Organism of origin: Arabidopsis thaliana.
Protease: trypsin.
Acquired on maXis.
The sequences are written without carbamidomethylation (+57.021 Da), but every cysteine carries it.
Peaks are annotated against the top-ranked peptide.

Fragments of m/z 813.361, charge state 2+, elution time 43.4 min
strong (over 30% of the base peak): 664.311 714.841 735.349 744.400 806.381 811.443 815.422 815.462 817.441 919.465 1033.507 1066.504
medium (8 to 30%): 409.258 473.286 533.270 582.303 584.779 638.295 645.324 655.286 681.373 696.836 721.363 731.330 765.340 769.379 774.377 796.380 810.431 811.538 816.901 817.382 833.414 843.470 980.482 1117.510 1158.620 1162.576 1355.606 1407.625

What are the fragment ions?
y(4): 533.270
y(11)-NH3^2+: 638.295
y(5): 664.311
y(6): 735.349
y(7): 806.381
y(8): 919.465
y(9): 1033.507
y(12): 1407.625

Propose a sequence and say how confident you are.
SMDMQNIAAMEQTR
Confidence: 99%